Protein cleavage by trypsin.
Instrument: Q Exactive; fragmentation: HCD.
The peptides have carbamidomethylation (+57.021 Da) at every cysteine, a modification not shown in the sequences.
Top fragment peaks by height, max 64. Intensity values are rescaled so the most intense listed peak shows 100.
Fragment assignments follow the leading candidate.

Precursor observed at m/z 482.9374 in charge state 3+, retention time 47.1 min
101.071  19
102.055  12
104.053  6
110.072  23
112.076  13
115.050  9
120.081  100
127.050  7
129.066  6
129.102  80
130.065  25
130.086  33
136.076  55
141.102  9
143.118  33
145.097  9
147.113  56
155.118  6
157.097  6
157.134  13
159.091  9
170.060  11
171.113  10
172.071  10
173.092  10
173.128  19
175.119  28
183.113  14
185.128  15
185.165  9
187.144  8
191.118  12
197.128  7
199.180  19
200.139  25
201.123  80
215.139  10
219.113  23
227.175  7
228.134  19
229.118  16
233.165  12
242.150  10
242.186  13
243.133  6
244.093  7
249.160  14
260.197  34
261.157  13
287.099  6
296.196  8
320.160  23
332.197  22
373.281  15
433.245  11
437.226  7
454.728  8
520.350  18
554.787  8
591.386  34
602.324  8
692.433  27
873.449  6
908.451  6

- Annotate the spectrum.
  imm(F) = 120.081; y1-H2O = 129.102; y1 = 147.113; y5 = 591.386; y2 = 260.197; y1-NH3 = 130.086; y6 = 692.433; a3 = 200.139; TAF internal = 320.160; AFL internal = 332.197; b3 = 228.134; imm(Q) = 101.071; y4 = 520.350; y3 = 373.281; y2-H2O = 242.186; LTAF internal = 433.245; b2 = 115.050; y3++ = 187.144; y5++ = 296.196; DGN internal = 287.099

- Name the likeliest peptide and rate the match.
  GGIQDGNLTAFLIK
Reliability: almost certain